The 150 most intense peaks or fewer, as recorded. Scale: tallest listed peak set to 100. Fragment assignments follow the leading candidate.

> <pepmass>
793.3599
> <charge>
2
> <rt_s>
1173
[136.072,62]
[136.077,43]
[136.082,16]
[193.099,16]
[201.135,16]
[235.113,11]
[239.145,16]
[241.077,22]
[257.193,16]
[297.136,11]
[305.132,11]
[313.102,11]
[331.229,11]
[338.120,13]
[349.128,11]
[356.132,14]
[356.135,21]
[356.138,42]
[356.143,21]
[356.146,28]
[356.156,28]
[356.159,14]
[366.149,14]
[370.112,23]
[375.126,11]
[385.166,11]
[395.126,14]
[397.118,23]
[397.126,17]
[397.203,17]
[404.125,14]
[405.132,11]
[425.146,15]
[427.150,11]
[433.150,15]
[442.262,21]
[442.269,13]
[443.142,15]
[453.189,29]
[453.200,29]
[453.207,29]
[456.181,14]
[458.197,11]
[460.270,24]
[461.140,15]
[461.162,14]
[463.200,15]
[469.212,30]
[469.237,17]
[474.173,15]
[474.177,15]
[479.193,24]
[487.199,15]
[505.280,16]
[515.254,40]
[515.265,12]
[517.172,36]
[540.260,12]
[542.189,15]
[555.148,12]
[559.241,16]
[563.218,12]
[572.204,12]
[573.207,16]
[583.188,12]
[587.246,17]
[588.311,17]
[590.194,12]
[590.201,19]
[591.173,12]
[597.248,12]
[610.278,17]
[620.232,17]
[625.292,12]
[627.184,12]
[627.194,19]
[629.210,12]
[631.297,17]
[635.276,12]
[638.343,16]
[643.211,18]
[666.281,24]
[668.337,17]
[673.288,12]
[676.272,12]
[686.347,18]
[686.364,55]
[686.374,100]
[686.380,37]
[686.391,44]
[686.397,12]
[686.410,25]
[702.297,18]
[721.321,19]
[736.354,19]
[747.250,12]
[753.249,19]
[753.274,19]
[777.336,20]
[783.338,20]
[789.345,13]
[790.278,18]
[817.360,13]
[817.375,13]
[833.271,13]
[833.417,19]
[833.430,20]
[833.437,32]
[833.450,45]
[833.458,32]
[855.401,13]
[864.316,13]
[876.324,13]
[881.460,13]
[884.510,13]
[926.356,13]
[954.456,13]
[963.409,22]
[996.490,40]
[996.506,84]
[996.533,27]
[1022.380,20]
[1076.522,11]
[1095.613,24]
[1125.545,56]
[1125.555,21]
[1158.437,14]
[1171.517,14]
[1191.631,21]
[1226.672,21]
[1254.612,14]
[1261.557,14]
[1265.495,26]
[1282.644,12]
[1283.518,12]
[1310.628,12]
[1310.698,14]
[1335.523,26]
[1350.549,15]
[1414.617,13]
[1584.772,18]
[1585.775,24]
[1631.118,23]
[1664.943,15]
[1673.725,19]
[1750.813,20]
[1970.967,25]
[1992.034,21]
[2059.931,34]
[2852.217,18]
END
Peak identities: y3+ 331.229; y4+ 460.270; y6+ 686.374; y7+ 833.437; y8+ 996.506; y9+ 1125.545; y10+ 1254.612; b4+ 461.162; b5+ 590.201; b6+ 753.249; y4-H2O+ 442.262; y6-H2O+ 668.337; b4-H2O+ 443.142; b5-H2O+ 572.204; b11-H2O+ 1350.549; Imm-Y 136.077
Sequences that fit:
1) DSEEEYFPEEIAK: high
Theoretical neutral mass: 1584.6831 Da | Matched intensity: 16% | Protein: Membrane-bound transcription factor site-1 protease (MBTPS1, Q14703) | Measured neutral mass: 1584.705 Da | Order not shown by the fragments: D1-E3, P8-E9, I11-K13

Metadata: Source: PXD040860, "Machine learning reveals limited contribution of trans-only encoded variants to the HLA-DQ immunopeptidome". The specimen is from Homo sapiens. The experiment did not involve protease digestion of the sample. Recorded on TripleTOF 5600.